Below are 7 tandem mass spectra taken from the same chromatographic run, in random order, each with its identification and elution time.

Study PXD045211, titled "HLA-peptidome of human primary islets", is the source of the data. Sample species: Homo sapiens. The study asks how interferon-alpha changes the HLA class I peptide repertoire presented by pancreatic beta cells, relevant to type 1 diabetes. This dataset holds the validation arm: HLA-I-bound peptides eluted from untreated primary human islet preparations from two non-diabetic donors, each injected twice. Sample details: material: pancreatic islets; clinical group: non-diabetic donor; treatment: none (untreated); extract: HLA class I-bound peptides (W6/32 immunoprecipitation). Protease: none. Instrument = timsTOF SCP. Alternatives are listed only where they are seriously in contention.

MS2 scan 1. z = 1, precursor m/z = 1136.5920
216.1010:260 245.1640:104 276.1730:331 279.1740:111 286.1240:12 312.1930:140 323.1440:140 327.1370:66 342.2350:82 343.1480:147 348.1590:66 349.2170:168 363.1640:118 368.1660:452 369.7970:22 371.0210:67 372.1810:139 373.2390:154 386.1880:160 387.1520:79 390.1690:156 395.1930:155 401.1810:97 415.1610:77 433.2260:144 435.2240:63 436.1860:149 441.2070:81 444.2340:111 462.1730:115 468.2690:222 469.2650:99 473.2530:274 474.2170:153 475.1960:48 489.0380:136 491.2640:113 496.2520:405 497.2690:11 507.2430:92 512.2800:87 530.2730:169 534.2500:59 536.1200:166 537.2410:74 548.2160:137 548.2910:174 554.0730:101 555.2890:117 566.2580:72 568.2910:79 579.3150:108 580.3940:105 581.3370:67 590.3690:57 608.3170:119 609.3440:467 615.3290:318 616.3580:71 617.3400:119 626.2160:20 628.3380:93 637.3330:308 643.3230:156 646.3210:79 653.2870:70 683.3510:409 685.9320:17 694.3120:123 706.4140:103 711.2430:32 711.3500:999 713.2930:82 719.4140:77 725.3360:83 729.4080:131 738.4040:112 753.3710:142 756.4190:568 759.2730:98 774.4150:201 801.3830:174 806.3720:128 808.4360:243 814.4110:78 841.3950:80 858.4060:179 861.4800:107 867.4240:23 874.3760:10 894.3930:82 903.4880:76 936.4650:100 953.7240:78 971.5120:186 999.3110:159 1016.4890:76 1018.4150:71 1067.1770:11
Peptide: SQFKGYFIF
Certainty: almost certain, 99%
Fragment annotation: b6 at 711.35 | internal GYF at 368.17 | a6 at 683.35 | internal FKGY at 496.25 | b4-H2O at 473.25 | b2 at 216.10 | y6 at 774.42 | b8 at 971.51 | b7 at 858.41 | b5 at 548.29 | b5-H2O at 530.27 | b4-NH3 at 474.22 | b6-NH3 at 694.31 | b3 at 363.16 | b4 at 491.26 | y2 at 279.17 | b7-NH3 at 841.40 | y5 at 646.32
Elution time: 59.0 minutes

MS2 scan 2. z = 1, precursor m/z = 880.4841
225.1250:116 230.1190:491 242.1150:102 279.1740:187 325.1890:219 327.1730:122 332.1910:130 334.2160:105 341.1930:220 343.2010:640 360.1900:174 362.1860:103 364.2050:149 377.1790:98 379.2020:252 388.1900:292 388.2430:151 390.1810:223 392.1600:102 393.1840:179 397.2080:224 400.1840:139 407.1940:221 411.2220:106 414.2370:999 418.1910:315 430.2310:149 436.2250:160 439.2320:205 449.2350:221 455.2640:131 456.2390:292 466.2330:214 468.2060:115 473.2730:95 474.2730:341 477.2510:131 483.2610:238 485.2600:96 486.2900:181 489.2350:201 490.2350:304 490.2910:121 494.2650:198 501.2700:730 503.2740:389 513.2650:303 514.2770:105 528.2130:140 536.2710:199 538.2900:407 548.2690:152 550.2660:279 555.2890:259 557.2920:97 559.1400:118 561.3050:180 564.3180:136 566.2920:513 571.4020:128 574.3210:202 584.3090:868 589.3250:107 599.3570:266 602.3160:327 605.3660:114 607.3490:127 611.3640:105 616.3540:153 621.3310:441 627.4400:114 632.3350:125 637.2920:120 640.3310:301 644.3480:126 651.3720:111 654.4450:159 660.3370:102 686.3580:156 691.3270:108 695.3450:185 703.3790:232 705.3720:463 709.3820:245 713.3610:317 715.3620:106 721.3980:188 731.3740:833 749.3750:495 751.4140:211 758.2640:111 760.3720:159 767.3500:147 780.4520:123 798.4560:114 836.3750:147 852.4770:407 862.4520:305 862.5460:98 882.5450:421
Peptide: TQIASTFI
Certainty: almost certain, 99%
Fragment annotation: b4 at 414.24 | b6-H2O at 584.31 | b7-H2O at 731.37 | b5 at 501.27 | b3 at 343.20 | b7 at 749.38 | b2 at 230.12 | y5 at 538.29 | b6 at 602.32 | p-H2O at 862.45 | b5-H2O at 483.26 | b4-NH3 at 397.21 | internal ASTF at 407.19 | y4-H2O at 449.24 | a6 at 574.32 | a7 at 721.40 | y2 at 279.17 | y6 at 651.37 | a5 at 473.27
Elution time: 50.5 minutes

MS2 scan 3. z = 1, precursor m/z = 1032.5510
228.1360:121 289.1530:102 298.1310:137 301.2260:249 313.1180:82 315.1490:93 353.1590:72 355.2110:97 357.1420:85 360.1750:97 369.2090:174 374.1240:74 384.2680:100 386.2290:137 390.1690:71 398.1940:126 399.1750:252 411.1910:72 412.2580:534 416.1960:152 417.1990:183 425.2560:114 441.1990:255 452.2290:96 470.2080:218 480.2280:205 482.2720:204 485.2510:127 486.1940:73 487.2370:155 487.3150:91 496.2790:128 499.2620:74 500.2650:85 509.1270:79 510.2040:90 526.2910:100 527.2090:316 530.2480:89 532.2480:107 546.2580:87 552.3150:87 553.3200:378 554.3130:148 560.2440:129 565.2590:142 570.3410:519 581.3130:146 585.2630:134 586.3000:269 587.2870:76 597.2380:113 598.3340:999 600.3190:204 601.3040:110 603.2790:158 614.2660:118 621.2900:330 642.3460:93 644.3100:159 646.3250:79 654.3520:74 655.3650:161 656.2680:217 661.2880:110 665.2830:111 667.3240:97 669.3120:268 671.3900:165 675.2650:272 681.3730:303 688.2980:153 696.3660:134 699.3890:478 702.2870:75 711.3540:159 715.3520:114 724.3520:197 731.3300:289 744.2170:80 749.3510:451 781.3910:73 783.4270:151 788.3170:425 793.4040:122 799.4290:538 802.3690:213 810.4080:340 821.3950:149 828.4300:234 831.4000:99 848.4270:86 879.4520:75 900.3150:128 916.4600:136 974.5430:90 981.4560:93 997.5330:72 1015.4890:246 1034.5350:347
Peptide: ALVQWTESV
Certainty: almost certain, 99%
Fragment annotation: b5 at 598.33 | b4 at 412.26 | a5 at 570.34 | b6 at 699.39 | y6 at 749.35 | b7-H2O at 810.41 | y5 at 621.29 | b6-H2O at 681.37 | y6-H2O at 731.33 | b7 at 828.43 | y4-H2O at 417.20 | a6 at 671.39 | y5-H2O at 603.28 | internal QWT at 416.20 | b5-NH3 at 581.31 | a4 at 384.27 | y7-NH3 at 831.40 | y7 at 848.43
Elution time: 53.9 minutes

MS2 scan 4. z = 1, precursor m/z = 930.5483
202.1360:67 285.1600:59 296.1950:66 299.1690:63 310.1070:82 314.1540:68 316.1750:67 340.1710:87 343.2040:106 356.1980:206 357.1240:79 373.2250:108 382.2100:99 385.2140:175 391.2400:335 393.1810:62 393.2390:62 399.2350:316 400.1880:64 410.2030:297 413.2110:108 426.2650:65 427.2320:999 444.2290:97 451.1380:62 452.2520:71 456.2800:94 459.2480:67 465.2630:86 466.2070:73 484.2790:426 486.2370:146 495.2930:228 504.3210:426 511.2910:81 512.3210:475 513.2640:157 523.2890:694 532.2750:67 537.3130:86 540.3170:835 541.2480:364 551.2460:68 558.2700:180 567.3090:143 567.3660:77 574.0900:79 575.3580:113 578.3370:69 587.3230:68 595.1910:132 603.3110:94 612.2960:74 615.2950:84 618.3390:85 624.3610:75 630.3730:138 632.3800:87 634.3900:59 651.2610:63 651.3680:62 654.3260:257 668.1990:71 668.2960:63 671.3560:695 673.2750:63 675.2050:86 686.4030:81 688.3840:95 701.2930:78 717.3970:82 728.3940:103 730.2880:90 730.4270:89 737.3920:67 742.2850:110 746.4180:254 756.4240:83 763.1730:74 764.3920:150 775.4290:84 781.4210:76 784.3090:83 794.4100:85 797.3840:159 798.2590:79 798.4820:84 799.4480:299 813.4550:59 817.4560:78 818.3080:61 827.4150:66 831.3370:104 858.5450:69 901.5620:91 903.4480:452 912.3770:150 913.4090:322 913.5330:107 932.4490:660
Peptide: ALNGAIMKI
Certainty: almost certain, 99%
Fragment annotation: b5 at 427.23 | b6 at 540.32 | b7 at 671.36 | b6-NH3 at 523.29 | a6 at 512.32 | y4 at 504.32 | y3 at 391.24 | a5 at 399.24 | b8 at 799.45 | b5-NH3 at 410.20 | b7-NH3 at 654.33 | y7 at 746.42 | b4 at 356.20 | y5 at 575.36 | y3-H2O at 373.23 | p-NH3 at 913.53 | y6 at 632.38 | b8-H2O at 781.42 | b3 at 299.17 | internal LNG at 285.16
Elution time: 41.3 minutes

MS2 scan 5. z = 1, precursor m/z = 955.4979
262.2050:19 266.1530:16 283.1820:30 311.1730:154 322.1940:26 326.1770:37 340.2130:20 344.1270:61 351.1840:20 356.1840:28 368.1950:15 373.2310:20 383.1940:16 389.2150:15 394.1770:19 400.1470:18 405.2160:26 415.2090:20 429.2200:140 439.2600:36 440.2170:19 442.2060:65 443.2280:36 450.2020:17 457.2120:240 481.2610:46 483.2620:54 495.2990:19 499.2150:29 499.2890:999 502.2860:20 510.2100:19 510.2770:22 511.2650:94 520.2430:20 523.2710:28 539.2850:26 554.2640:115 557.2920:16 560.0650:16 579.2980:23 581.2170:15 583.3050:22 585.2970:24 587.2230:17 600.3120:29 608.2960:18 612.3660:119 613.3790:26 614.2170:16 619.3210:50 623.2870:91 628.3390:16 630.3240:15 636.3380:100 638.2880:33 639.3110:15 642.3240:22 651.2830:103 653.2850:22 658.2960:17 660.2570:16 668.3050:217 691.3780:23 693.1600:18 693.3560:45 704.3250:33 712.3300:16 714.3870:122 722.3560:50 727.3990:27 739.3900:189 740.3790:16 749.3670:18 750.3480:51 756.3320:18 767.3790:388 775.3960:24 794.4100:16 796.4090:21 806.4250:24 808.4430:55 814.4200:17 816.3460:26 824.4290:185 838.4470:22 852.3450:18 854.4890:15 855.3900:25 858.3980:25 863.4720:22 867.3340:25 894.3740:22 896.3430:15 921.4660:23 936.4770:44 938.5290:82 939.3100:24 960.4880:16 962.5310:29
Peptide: MPDLPNVGL
Certainty: almost certain, 99%
Fragment annotation: y5 at 499.29 | b7 at 767.38 | b4 at 457.21 | b6 at 668.31 | a7 at 739.39 | internal PNV at 311.17 | a4 at 429.22 | y6 at 612.37 | b5 at 554.26 | b6-NH3 at 651.28 | internal PDLPNV at 636.34 | b3 at 344.13 | b7-NH3 at 750.35 | internal PDL at 326.18 | y7 at 727.40 | y6 isotope at 613.38 | internal DLPN at 440.22 | b7-H2O at 749.37 | internal PNVG at 368.20
Elution time: 60.4 minutes

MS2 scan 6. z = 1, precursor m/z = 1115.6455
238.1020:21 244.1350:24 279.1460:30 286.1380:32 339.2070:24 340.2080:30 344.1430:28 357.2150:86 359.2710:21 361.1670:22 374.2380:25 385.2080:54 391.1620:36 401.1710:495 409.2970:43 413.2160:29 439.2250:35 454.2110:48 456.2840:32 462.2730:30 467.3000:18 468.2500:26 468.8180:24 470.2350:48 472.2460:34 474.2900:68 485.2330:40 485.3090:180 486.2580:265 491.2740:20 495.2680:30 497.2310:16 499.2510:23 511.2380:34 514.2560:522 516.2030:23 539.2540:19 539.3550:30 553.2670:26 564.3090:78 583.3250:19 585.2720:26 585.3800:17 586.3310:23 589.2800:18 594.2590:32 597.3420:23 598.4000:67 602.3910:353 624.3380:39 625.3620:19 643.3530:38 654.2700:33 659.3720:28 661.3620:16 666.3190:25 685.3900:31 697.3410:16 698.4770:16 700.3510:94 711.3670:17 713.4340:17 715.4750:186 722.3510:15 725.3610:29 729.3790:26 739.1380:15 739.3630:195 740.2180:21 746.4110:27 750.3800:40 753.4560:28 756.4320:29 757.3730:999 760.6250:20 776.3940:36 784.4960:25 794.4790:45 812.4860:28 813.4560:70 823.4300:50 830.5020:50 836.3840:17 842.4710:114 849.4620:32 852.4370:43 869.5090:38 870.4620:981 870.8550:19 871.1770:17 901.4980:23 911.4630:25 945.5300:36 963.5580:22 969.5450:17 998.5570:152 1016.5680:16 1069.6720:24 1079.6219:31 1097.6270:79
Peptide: GLDDIKDLKV
Certainty: almost certain, 99%
Fragment annotation: b7 at 757.37 | b8 at 870.46 | b5 at 514.26 | b4 at 401.17 | y5 at 602.39 | a5 at 486.26 | b7-H2O at 739.36 | y6 at 715.48 | internal KDLK at 485.31 | b9 at 998.56 | a8 at 842.47 | internal DIK at 357.22 | p-H2O at 1097.63 | y4 at 474.29 | y7 at 830.50 | b8-H2O at 852.44 | b6-H2O at 624.34 | y8 at 945.53 | internal DDIK at 472.25 | y4-H2O at 456.28 | b3 at 286.14 | internal LDD at 344.14 | y7-H2O at 812.49 | a7 at 729.38 | internal KD at 244.14 | y3 at 359.27
Elution time: 41.7 minutes

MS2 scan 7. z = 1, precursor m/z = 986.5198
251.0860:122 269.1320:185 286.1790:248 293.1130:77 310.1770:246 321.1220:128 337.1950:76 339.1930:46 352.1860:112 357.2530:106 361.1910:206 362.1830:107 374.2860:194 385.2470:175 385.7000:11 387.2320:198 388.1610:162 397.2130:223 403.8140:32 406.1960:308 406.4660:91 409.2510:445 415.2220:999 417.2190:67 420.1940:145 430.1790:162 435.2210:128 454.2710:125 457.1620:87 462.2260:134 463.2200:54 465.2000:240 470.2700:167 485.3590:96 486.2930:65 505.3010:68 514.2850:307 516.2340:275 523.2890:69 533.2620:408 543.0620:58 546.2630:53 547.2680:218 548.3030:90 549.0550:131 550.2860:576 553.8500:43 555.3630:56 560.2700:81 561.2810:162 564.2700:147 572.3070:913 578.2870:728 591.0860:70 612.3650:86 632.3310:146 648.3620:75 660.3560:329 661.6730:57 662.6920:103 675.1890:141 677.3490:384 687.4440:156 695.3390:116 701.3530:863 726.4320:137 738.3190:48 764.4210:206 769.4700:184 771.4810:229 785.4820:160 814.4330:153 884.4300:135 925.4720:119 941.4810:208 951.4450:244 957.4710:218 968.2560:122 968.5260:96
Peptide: TALEYVYK
Certainty: almost certain, 99%
Fragment annotation: b4 at 415.22 | y4 at 572.31 | y5 at 701.35 | b5 at 578.29 | a5 at 550.29 | y3 at 409.25 | b6 at 677.35 | internal LEY at 406.20 | b3 at 286.18 | y2 at 310.18 | b4-H2O at 397.21 | y6 at 814.43 | p-H2O at 968.53 | b5-H2O at 560.27
Elution time: 34.9 minutes